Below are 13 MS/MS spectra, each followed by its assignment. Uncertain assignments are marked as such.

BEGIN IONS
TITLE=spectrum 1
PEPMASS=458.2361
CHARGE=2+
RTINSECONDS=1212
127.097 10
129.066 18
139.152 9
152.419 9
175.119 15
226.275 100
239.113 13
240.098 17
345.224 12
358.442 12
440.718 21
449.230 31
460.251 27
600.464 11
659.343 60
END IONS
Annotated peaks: y1 at 175.119, b2-H2O at 239.113, b2-NH3 at 240.098, y3 at 345.224, prec-H2O++ at 449.230, y4 at 460.251, y6 at 659.343
Likeliest peptide: QQAQDAVR (99%)
PTMs: none
Backbone bonds with an ion: 4 of 7
Order taken from the database: A3-Q4, A6-V7

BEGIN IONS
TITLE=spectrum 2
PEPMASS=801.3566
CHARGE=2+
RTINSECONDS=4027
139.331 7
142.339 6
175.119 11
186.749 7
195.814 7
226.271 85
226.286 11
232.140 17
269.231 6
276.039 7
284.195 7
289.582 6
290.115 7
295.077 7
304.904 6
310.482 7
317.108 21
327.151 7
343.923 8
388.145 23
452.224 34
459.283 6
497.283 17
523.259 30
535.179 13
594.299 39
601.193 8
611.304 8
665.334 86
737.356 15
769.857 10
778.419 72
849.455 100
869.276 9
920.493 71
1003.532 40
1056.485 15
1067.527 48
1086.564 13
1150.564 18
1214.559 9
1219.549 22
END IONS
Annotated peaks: y1 at 175.119, y2 at 232.140, internal M(ox)AA at 290.115, internal M(ox)M(ox) at 295.077, b3 at 317.108, b4 at 388.145, y4 at 452.224, y5 at 523.259, b5 at 535.179, y6 at 594.299, y7 at 665.334, y8 at 778.419, y9 at 849.455, y10 at 920.493, y11-CH4SO at 1003.532, y11 at 1067.527, y12-CH4SO at 1150.564, y12 at 1214.559
Likeliest peptide: SDNAM(ox)M(ox)AALAAAGYGR (99%)
PTMs: oxidation on M5 and oxidation on M6
Backbone bonds with an ion: 12 of 15
Order taken from the database: S1-N3, G13-Y14

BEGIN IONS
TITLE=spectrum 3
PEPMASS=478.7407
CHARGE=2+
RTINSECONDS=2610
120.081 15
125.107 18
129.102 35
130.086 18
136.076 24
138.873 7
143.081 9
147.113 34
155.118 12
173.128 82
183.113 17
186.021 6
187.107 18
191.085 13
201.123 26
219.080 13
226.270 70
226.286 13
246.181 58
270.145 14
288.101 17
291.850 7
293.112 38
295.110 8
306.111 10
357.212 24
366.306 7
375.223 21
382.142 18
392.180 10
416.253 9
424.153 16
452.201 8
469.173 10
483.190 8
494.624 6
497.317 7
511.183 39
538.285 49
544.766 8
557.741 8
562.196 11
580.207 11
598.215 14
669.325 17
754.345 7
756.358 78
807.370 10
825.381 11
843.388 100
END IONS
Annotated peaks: y1-H2O at 129.102, y1-NH3 at 130.086, Imm-Y at 136.076, y1 at 147.113, a2 at 173.128, b2-H2O at 183.113, internal SM-CO at 191.085, b2 at 201.123, internal SM at 219.080, y2 at 246.181, b3-H2O at 270.145, internal SSM-H2O at 288.101, internal YE at 293.112, internal MY at 295.110, internal SSM at 306.111, y3-H2O at 357.212, y3 at 375.223, internal SMY at 382.142, internal YEV at 392.180, internal MYE at 424.153, internal SSMY at 469.173, internal SMYE at 511.183, y4 at 538.285, y5 at 669.325, y6 at 756.358, y7-H2O at 825.381, y7 at 843.388
Likeliest peptide: LSSMYEVK (99%)
PTMs: none
Backbone bonds with an ion: 7 of 7
Order taken from the database: none

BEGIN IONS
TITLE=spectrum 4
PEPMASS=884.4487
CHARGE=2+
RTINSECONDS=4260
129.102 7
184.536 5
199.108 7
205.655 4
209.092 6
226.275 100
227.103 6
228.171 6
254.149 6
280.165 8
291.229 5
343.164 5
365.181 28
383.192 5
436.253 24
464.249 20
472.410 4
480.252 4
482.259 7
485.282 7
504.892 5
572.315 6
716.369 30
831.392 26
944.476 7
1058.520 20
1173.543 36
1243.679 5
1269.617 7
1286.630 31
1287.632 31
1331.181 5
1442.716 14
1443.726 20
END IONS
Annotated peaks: a2 at 199.108, b2-H2O at 209.092, b2 at 227.103, internal PVG at 254.149, b4-H2O at 365.181, b4 at 383.192, b5-H2O at 464.249, b5 at 482.259, y4 at 485.282, y5 at 572.315, y7 at 716.369, y8 at 831.392, y9 at 944.476, y10 at 1058.520, y11 at 1173.543, y12-NH3 at 1269.617, y12 at 1286.630, y12 M+1 at 1287.632, y14 at 1442.716, y14 M+1 at 1443.726
Likeliest peptide: EPVGVIDNIDGSSPNVR (99%)
PTMs: none
Backbone bonds with an ion: 11 of 16
Order taken from the database: E1-P2, G11-S12, P14-R17

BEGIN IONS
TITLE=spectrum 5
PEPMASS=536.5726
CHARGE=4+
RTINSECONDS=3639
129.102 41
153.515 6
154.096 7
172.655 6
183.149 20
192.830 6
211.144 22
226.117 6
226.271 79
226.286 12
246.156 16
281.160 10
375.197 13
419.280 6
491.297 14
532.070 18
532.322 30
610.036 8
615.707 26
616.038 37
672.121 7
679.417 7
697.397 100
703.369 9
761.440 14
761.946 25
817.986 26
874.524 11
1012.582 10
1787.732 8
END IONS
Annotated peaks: internal PI-CO at 183.149, internal PI at 211.144, internal PQ at 226.117, y2 at 246.156, b3-H2O at 281.160, y3 at 375.197, b5-H2O at 491.297, prec-H2O++++ at 532.070, prec-NH3++++ at 532.322, y17+++ at 615.707, y17+++ M+1 at 616.038, y13++ at 697.397, y7 at 703.369, y14++ at 761.440, y14++ M+1 at 761.946, y15++ at 817.986, y16++ at 874.524, y10 at 1012.582
Likeliest peptide: QAVPILKPQRPIVGTGLEAR (90%)
PTMs: none
Backbone bonds with an ion: 9 of 19
Order taken from the database: Q1-V3, P8-R10, P11-V13, G14-L17, A19-R20

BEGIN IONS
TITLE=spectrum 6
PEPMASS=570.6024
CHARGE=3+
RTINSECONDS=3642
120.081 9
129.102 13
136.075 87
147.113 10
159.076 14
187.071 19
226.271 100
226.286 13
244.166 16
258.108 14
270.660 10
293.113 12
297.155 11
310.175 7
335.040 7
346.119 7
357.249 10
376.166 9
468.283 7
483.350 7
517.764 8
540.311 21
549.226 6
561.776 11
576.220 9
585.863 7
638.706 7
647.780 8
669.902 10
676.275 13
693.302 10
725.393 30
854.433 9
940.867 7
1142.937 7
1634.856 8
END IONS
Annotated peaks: Imm-F at 120.081, y1-H2O at 129.102, Imm-Y at 136.075, y1 at 147.113, internal EG-CO at 159.076, internal EG at 187.071, y2 at 244.166, y6++ at 270.660, internal YE at 293.113, internal GAPA at 297.155, b3 at 346.119, y6 at 540.311, b5-H2O at 576.220, b6-NH3 at 676.275, b6 at 693.302, y9 at 725.393, y10 at 854.433
Likeliest peptide: C(cam)ANTFVYEGGAPAGAPK (90%)
PTMs: carbamidomethylation on C1
Backbone bonds with an ion: 7 of 16
Order taken from the database: C1-N3, T4-V6, G9-A11, P12-A15

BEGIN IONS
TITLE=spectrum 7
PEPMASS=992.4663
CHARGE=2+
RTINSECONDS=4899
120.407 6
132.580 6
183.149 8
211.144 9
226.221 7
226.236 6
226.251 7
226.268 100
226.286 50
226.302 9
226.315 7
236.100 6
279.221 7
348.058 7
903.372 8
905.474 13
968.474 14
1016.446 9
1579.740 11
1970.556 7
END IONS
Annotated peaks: a2 at 183.149, b2 at 211.144, b9 at 903.372, y8 at 968.474, b10 at 1016.446
Likeliest peptide: IPMGGTDC(cam)ALPM(ox)IYATEK (60%)

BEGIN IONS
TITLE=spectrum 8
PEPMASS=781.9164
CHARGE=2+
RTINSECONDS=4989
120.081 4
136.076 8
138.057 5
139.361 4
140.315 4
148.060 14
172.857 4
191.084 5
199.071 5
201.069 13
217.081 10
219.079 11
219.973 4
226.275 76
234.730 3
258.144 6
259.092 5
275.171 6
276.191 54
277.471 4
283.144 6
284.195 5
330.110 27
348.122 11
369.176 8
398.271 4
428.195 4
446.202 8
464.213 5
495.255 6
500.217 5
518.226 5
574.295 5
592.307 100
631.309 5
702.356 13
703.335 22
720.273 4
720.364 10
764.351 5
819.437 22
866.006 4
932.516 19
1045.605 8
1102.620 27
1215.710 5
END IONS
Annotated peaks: Imm-Y at 136.076, a2 at 191.084, internal SE-H2O at 199.071, b2-H2O at 201.069, internal SE at 217.081, b2 at 219.079, y2-NH3 at 258.144, y2 at 275.171, internal LGL at 284.195, b3-H2O at 330.110, b3 at 348.122, internal QPGY at 446.202, y4 at 495.255, b5-H2O at 500.217, b5 at 518.226, y5 at 592.307, b6 at 631.309, y6-NH3 at 703.335, y6 at 720.364, y7 at 819.437, y8 at 932.516, y9 at 1045.605, y10 at 1102.620, y11 at 1215.710
Likeliest peptide: MSELGLLVQPGYQK (99%)
PTMs: none
Backbone bonds with an ion: 10 of 13
Order taken from the database: M1-S2, G11-Y12, Q13-K14

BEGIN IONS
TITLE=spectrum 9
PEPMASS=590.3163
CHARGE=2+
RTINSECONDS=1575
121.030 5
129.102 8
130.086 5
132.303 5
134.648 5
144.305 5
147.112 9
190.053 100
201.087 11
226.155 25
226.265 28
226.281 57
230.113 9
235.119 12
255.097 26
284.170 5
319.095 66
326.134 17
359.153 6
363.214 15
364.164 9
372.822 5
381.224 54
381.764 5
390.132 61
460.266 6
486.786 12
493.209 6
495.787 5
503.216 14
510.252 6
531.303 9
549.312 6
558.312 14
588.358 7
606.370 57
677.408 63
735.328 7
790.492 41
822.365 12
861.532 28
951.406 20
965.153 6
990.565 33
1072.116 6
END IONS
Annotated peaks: y1-H2O at 129.102, y1-NH3 at 130.086, y1 at 147.112, b1 at 190.053, internal EA at 201.087, internal PK at 226.155, internal PH at 235.119, b2-CH4SO at 255.097, y2 at 284.170, b2 at 319.095, b3-CH4SO at 326.134, y3-H2O at 363.214, y3 at 381.224, b3 at 390.132, internal PKPH at 460.266, y9-H2O++ at 486.786, y9++ at 495.787, b4 at 503.216, b5-CH4SO at 510.252, prec-CH4SO++ at 558.312, y5 at 606.370, y6 at 677.408, y7 at 790.492, y8 at 861.532, y9 at 990.565
Likeliest peptide: (ac)-M(ox)EAIAPKPHK (90%)
PTMs: acetylation on the N-terminus and oxidation on M1
Backbone bonds with an ion: 8 of 9
Order taken from the database: P6-K7

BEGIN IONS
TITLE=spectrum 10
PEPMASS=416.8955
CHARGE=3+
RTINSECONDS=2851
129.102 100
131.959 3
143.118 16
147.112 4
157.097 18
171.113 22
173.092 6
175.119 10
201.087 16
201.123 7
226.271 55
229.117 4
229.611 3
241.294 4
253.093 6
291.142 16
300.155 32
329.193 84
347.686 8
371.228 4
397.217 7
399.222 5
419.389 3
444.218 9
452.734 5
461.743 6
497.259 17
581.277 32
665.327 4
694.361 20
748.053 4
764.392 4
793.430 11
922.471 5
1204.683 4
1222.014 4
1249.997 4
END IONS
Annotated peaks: a2 at 129.102, internal VA-CO at 143.118, b2 at 157.097, internal VA at 171.113, internal AE-CO at 173.092, y1 at 175.119, internal AE at 201.087, internal EV-CO at 201.123, internal EV at 229.117, internal HD at 253.093, y5++ at 291.142, internal VAE at 300.155, y3 at 329.193, y6++ at 347.686, y7++ at 397.217, internal VVAE at 399.222, y4 at 444.218, y8-H2O++ at 452.734, y8++ at 461.743, y9++ at 497.259, y5 at 581.277, y6 at 694.361, y7 at 793.430, y8 at 922.471
Likeliest peptide: GVVAEVIHDPGR (99%)
PTMs: none
Backbone bonds with an ion: 9 of 11
Order taken from the database: G1-V2, P10-G11

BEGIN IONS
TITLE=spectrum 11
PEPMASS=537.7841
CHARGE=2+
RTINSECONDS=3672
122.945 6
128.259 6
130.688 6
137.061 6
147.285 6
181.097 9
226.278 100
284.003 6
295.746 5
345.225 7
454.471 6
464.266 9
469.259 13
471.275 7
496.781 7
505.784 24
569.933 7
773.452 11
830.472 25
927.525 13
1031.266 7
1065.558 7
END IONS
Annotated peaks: b2-CH4SO at 181.097, y3 at 345.225, y9++ at 464.266, prec-CH4SO++ at 505.784, y7 at 773.452, y8 at 830.472, y9 at 927.525
Likeliest peptide: M(ox)PGSELVGLR (90%)
PTMs: oxidation on M1
Backbone bonds with an ion: 4 of 9
Order taken from the database: S4-V7, G8-R10

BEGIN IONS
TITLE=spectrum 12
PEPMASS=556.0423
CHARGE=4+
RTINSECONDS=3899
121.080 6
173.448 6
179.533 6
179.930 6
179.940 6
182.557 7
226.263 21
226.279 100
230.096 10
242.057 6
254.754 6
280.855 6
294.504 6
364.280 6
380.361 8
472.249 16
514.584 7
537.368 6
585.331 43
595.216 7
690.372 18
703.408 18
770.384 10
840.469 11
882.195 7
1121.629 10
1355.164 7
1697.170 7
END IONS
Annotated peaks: b4 at 472.249, b5 at 585.331, y15++ at 690.372, y7 at 703.408, y16++ at 770.384, y8 at 840.469, y11 at 1121.629
Likeliest peptide: RLDSLPC(cam)GGGSPLAHGLSTAVR (90%)
PTMs: carbamidomethylation on C7
Backbone bonds with an ion: 7 of 21
Order taken from the database: R1-S4, G8-S11, P12-A14, G16-R22

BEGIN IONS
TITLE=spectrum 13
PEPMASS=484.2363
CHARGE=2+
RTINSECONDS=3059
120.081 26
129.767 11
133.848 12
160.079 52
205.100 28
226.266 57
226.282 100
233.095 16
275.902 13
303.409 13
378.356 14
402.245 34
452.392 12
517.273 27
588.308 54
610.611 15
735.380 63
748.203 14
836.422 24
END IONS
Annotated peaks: Imm-F at 120.081, a2 at 205.100, b2 at 233.095, y6 at 588.308, y7 at 735.380, y8 at 836.422
Likeliest peptide: MTFGGEGLR (90%)
PTMs: none
Backbone bonds with an ion: 3 of 8
Order taken from the database: G4-R9

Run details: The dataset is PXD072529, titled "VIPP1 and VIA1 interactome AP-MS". Species listed for the study: Synechocystis sp. PCC 6803 and Chlamydomonas reinhardtii. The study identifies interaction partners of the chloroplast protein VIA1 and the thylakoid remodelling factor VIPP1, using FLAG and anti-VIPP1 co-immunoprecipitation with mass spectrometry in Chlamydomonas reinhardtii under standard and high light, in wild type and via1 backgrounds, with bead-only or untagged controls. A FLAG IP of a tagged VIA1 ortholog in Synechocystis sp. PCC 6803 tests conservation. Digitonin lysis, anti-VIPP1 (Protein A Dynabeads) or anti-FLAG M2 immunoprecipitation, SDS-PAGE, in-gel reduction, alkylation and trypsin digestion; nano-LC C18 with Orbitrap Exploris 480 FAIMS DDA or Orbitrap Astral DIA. Sample conditions: extract: co-immunoprecipitation eluate, in-gel trypsin digest. Peptides were produced with trypsin as the protease. Frag. method: HCD.